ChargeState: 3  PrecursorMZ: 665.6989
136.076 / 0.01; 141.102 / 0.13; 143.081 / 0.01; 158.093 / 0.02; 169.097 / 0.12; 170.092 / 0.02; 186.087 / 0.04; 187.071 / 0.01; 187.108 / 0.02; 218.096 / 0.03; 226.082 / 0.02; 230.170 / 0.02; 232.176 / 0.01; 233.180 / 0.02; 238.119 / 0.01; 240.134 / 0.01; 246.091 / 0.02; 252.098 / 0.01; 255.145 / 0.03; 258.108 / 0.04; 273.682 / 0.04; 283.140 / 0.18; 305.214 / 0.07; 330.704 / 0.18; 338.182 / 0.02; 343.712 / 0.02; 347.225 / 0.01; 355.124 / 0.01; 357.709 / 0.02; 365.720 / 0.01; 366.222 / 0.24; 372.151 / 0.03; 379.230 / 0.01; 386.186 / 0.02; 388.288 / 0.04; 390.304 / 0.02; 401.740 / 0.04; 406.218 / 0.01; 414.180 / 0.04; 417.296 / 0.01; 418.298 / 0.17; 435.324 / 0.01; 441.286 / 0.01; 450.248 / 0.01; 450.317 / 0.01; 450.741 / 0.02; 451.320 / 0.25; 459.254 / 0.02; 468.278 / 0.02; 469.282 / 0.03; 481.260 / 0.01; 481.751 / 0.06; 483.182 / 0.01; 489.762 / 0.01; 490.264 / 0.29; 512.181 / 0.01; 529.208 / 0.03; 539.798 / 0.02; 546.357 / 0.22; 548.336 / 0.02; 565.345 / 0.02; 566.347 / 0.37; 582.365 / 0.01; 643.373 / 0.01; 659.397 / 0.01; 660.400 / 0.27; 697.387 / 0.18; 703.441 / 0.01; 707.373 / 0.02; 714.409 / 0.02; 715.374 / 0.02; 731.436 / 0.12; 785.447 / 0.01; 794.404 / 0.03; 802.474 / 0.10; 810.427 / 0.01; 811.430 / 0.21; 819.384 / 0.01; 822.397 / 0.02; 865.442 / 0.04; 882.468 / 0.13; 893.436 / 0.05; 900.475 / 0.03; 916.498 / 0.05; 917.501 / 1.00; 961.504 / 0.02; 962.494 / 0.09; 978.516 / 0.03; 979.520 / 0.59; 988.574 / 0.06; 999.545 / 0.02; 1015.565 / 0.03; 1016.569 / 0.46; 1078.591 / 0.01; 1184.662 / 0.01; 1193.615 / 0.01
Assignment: (tmtpro)-LQNAADVPANMDK(tmtpro)
Reliability: almost certain, 99%
Modifications: a TMTpro tag on the N-terminus and a TMTpro tag on K13
Molecular formula: C73[13C]14H145N19[15N]4O27S
Error: -0.2 ppm
Backbone bonds with an ion: 12 of 12
Organism: Mus musculus
Neutral mass: 1994.075 Da
Ion assignments:
- 141.102: internal-PA-CO
- 143.081: internal-AA
- 158.093: internal-NA-CO
- 169.097: internal-PA
- 186.087: internal-NA
- 187.071: internal-AD
- 218.096: internal-NM-CO
- 246.091: internal-NM
- 258.108: internal-AAD
- 283.140: internal-PAN
- 305.214: intact tag
- 372.151: internal-NAAD
- 390.304: a1
- 406.218: y4++
- 414.180: internal-PANM
- 418.298: b1
- 451.320: y1
- 481.260: y6-H2O++
- 481.751: y6-NH3++
- 490.264: y6++
- 529.208: internal-PANMD
- 539.798: y7++
- 546.357: b2
- 548.336: y2-H2O
- 566.347: y2
- 643.373: b3-NH3
- 660.400: b3
- 697.387: y3
- 703.441: a4
- 714.409: b4-NH3
- 731.436: b4
- 785.447: b5-NH3
- 794.404: y4-NH3
- 802.474: b5
- 811.430: y4
- 865.442: y5-NH3
- 882.468: y5
- 900.475: b6-NH3
- 917.501: b6
- 961.504: y6-H2O
- 962.494: y6-NH3
- 979.520: y6
- 988.574: a7
- 999.545: b7-NH3
- 1016.569: b7
- 1078.591: y7
- 1184.662: b9
- 1193.615: y8

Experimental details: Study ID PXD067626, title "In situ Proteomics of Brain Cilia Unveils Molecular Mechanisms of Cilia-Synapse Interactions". The sample was obtained from Mus musculus. Protein cleavage by trypsin. Fragmentation was done with HCD.